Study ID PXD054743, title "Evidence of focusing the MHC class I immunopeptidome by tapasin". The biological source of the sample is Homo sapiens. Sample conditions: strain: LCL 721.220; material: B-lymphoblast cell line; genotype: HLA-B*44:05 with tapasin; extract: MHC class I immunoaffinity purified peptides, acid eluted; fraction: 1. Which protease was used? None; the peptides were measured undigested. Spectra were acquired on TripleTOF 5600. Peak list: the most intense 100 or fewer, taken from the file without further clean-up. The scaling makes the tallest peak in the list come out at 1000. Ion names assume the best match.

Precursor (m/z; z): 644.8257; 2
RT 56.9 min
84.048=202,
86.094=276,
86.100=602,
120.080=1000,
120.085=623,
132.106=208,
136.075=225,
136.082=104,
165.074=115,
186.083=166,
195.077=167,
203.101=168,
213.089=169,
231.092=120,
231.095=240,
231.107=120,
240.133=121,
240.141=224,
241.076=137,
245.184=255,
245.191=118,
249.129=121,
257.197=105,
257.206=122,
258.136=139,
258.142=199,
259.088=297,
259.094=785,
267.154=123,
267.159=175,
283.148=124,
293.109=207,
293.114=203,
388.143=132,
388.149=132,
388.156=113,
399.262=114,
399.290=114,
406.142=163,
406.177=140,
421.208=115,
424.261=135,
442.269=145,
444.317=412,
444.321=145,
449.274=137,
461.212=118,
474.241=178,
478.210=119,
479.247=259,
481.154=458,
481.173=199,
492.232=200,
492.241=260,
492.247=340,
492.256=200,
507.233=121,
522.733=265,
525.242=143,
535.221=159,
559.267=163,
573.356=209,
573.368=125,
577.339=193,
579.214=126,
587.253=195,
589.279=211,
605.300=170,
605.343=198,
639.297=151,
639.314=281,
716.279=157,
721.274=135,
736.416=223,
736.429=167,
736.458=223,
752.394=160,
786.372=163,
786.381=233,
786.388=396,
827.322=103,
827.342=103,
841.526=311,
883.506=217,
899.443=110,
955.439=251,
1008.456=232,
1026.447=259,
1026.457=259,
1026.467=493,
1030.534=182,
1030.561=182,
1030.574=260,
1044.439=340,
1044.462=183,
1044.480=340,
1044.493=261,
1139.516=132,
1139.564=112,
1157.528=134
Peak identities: 245.184 y2 +IL, 444.317 y4 +KA, 573.356 y5 +E, 736.429 y6 +Y, 883.506 y7 +F, 1030.561 y8 +F, 259.094 b2 +EE, 716.279 b5 +FFY, 1044.462 b8 +EKA, 522.733 b8^2, 1157.528 b9 +I, 388.149 b3-18, 535.221 b4-18, 827.322 b6-18, 478.210 b7-18^2, 1026.457 b8-18, 1139.516 b9-18, 231.095 a2, 421.208 int YEK, 492.241 int YEKA, 86.094 immonium L/I, 120.080 immonium F, 136.075 immonium Y
Possible sequences:
1. EEFFYEKAIL - very high, 99%
Modified residues: none
Theoretical neutral mass: 1287.6387 Da
Mass error: -1.4 ppm
Intensity explained: 28%
Organism: Homo sapiens
Order not fixed by the main ion series: K7-A8